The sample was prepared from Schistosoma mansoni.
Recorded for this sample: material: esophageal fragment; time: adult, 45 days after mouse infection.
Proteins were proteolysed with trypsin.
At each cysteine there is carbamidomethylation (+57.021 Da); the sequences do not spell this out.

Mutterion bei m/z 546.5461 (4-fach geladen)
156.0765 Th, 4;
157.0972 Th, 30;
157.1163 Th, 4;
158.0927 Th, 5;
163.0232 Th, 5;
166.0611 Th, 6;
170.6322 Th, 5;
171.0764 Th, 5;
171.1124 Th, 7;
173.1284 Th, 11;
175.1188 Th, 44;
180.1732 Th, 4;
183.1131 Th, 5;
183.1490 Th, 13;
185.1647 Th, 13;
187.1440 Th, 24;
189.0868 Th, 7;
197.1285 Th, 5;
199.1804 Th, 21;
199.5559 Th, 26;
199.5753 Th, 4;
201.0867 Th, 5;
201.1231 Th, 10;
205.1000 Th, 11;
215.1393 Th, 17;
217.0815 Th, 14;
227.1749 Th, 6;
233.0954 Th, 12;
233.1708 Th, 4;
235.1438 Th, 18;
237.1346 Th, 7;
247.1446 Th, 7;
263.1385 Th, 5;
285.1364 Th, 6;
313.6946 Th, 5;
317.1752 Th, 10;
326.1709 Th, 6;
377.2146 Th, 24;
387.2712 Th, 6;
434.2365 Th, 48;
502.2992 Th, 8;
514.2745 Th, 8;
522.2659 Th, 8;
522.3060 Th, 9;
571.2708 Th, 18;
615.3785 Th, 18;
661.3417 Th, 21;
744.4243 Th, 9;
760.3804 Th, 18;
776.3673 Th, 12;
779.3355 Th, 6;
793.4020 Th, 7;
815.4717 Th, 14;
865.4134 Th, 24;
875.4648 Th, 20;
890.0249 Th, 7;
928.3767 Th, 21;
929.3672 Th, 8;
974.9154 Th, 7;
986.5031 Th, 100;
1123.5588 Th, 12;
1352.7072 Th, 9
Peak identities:
mz,ion
175.1188,y1
377.2146,y3
514.2745,y4
661.3417,y5
776.3673,y6
986.5031,y8
1123.5588,y9
158.0927,y1-NH3
815.4717,b8-NH3
326.1709,internal PLD
Possible sequences:
* KYVATLGVEVHPLDFHTTR (prob. 90%)
Modified residues: none
Formula: C100H155N27O28
Theoretical neutral mass: 2182.1535 Da
Matched intensity: 29%
Bond coverage: 7 of 18
Protein match: GTP-binding nuclear protein (G4V793)
Position in protein: 37-55
Taxon: Schistosoma mansoni
Probably mixed in: TDMELDVIR, charge 2, m/z 546.27; its peaks: b2 217.0815, y3 387.2712, y4 502.2992, y5 615.3785, y6 744.4243, y7 875.4648